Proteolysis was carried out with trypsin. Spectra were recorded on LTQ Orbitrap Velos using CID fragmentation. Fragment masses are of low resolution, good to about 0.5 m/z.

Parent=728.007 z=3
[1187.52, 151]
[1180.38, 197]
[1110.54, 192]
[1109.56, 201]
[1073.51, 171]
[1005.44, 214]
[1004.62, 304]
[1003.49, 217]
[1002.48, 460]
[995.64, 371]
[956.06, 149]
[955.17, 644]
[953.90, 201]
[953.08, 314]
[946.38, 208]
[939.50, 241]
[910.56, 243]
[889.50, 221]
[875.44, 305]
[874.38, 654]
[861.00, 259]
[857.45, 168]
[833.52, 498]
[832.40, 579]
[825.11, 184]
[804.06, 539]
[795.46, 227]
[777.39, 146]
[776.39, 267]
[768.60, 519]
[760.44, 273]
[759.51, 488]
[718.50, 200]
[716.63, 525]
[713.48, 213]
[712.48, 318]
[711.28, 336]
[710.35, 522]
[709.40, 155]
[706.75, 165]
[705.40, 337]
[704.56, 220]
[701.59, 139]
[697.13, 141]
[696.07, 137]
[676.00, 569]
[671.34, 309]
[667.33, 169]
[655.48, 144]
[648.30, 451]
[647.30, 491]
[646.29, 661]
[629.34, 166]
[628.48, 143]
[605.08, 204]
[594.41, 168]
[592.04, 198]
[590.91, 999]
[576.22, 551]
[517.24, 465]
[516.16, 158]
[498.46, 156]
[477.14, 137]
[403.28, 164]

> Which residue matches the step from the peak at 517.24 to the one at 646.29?
Delta = 129.05; match: glutamate (E) (residue mass 129.04).

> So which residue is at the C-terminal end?
R, that is, arginine.

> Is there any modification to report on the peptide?
Yes, it carries oxidation on M1.

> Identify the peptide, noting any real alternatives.
#1 M[Oxidation]ISEVAGQYNAQDLENEVR (confidence 99%)

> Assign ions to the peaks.
y3 at 403.28, y4 at 517.24, y5 at 646.29, y6 at 759.51, y7 at 874.38, y8 at 1002.48, y9 at 1073.51, y10 at 1187.52, y10²⁺ at 594.41, y11²⁺ at 676.00, y13²⁺ at 768.60, y14²⁺ at 804.06, b4 at 477.14, b5 at 576.22, b8 at 832.40, b9²⁺ at 498.46, b10 at 1109.56, b11²⁺ at 590.91, b17²⁺ at 955.17, b18²⁺ at 1004.62, b6-H2O or y5-NH3 at 629.34, y6 13C at 760.44, y7 13C at 875.44, y8 13C at 1003.49

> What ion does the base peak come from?
The ion b11²⁺ gives the peak at m/z 590.91; it corresponds to the first 11 residues (MISEVAGQYNA), charge 2+.

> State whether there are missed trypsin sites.
Missed cleavages: none.

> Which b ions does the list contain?
b4, b5, b8, b9, b10, b11, b17 and b18.

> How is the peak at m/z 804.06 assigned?
The ion observed at m/z 804.06 is y14²⁺. It represents the last 14 residues (AGQYNAQDLENEVR), charge 2+.